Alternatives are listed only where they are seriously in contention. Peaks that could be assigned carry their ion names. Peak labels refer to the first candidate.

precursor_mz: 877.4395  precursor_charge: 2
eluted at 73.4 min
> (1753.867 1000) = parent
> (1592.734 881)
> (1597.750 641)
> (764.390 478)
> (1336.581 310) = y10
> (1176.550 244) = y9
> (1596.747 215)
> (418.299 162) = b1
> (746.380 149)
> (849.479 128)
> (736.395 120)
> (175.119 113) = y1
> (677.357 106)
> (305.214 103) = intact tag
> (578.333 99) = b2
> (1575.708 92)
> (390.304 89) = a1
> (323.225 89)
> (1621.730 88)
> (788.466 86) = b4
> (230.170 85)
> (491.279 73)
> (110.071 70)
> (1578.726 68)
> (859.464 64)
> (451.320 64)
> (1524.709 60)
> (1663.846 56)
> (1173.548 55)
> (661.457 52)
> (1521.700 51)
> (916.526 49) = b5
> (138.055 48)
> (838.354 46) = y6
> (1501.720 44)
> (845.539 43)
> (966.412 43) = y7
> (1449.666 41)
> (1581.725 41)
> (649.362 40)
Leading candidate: [+304.2071]-IC[+57.0215]PLQC[+57.0215]IC[+57.0215]TER (99%)
Modifications: a TMTpro tag on the N-terminus, carbamidomethylation on C2, carbamidomethylation on C6 and carbamidomethylation on C8
Molecular formula: C66[13C]7H125N19[15N]2O22S3
Theoretical neutral mass: 1752.8646 Da
Precursor mass error: -0.1 ppm
Matched intensity: 37%
Cleavages seen: 5 of 10
Observed mass: 1752.864 Da
Order not fixed by the main ion series: P3-L4, C6-E10

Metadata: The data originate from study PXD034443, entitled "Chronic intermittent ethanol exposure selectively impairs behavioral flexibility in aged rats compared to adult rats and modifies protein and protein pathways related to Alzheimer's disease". Sample organism: Rattus norvegicus. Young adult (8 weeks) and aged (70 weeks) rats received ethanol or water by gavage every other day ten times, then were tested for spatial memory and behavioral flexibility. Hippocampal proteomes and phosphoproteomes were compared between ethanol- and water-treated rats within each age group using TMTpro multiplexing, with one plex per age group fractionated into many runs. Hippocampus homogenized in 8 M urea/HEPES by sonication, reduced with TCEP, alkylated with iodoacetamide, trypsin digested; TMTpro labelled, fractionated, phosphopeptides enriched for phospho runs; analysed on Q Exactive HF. Sample conditions: material: hippocampus; time: young adult (8 weeks old at start); tmt mix: ethanol gavage and water gavage rats; fraction: 9. Enzyme used for proteolysis: trypsin. The peptides were measured on Q Exactive HF.